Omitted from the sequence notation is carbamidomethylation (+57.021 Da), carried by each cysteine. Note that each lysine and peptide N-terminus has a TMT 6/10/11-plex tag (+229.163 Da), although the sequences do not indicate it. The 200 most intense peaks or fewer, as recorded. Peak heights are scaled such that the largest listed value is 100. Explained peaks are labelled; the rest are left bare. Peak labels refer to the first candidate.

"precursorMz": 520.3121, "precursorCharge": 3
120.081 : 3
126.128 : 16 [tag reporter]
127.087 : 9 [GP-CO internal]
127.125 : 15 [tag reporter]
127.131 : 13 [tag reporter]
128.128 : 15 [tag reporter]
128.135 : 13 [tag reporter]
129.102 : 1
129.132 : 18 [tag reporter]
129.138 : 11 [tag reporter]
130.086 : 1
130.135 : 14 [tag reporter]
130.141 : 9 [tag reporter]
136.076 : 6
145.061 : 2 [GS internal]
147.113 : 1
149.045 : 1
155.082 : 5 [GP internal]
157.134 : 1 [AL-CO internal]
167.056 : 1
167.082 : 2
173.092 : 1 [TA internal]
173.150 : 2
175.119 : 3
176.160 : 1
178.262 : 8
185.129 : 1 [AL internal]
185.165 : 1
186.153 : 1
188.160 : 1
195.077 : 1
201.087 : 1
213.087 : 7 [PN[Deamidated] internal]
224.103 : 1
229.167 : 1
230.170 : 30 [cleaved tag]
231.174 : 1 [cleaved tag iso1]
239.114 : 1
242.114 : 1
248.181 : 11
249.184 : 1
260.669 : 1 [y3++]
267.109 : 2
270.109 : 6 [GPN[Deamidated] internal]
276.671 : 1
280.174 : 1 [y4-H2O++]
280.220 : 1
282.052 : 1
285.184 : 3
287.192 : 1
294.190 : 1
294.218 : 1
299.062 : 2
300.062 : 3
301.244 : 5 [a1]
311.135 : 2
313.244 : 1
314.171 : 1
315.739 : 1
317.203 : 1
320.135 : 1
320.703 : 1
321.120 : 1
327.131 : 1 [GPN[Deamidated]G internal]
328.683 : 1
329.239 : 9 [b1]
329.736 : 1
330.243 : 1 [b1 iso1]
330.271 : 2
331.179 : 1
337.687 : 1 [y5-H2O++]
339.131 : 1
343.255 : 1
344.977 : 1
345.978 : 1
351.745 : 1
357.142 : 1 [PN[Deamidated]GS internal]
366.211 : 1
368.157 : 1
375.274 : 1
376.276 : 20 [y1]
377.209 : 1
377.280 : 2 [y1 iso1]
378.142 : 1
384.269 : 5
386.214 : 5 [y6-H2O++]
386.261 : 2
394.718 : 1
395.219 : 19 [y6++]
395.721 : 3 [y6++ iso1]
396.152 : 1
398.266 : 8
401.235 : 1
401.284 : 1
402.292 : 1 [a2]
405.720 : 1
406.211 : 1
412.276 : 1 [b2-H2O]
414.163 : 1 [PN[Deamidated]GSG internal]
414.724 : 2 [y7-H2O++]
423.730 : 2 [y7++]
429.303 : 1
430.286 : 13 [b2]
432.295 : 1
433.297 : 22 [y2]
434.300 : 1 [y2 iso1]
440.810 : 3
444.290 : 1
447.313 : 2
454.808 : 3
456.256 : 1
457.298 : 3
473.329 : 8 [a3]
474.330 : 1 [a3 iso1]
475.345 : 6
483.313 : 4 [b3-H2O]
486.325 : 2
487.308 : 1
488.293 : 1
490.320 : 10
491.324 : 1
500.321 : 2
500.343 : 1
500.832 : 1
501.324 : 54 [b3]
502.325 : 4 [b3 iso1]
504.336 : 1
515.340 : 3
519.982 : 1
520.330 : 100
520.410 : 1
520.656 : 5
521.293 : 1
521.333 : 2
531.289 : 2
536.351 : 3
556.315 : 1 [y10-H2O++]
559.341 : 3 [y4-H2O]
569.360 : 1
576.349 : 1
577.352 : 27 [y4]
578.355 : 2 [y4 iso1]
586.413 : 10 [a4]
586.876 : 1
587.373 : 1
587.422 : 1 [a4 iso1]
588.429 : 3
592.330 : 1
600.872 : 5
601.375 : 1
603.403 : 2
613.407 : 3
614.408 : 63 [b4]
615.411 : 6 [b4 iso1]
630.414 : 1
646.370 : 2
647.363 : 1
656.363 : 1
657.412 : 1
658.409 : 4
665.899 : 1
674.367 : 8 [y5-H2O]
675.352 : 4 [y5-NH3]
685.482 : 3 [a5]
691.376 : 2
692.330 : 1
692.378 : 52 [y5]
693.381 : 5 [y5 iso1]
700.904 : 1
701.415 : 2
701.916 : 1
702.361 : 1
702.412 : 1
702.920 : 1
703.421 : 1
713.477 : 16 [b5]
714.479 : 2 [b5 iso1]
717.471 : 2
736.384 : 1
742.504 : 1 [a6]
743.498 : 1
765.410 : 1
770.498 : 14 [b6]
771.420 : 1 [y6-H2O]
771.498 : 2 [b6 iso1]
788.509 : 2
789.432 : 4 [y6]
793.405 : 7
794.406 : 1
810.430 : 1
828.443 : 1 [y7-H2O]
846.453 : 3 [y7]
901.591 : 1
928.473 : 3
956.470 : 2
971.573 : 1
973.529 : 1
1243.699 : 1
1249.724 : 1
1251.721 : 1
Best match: VTALVGPN[Deamidated]GSGK
Estimated confidence: very strong
Modified residues: deamidation on N8
Molecular formula: C63[13C]8H121N15[15N]2O21
Precursor mass error: +0.8 ppm
Cleavages seen: 11 of 11
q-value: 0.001
Residues whose order the peaks leave open: none

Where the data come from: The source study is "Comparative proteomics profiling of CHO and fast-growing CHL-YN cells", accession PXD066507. The sample analysed here came from Cricetulus griseus. The sample: tmt channels: CHO-K1-IgG cells, CHL-YN-IgG cells, lung tissue (triplicates); fraction: 12. Protein cleavage by trypsin. Mass spectrometer Orbitrap Fusion Lumos, fragmentation HCD.